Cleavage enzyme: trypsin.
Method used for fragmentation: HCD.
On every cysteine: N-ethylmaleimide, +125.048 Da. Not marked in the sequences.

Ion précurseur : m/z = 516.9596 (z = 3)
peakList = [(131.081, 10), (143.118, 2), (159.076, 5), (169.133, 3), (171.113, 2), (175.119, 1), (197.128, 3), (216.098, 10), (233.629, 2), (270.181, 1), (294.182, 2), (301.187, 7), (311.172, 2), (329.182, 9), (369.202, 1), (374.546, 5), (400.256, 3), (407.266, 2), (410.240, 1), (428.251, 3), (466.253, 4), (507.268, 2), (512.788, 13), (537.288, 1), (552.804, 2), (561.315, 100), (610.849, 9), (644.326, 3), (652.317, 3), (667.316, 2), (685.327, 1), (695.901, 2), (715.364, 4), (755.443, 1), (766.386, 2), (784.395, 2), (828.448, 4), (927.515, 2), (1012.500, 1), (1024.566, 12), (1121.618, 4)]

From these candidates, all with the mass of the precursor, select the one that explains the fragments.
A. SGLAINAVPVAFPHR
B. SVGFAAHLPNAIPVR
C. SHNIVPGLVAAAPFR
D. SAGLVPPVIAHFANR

Candidate D. Matched fragment ions of the b and y series: 3 for A, 1 for B, 2 for C and 16 for D.

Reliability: 99%
Ion assignments: y10^2 561.315 | y9^2 512.788 | y9 1024.566 | b3 216.098 | a2 131.081 | y11^2 610.849 | b4 329.182 | a4 301.187 | b2 159.076 | y6 715.364 | y10 1121.618 | y7 828.448 | a5 400.256 | y5 644.326 | internal-VP 197.128 | b5 428.251 | internal-VP-CO 169.133 | y13^2 695.901 | y8 927.515 | internal-GL-CO 143.118 | y4 507.268 | internal-VPP 294.182 | internal-GL 171.113 | b4-H2O 311.172 | internal-LVPP 407.266 | y10-NH3^2 552.804 | b5-H2O 410.240 | internal-GLV 270.181 | y1 175.119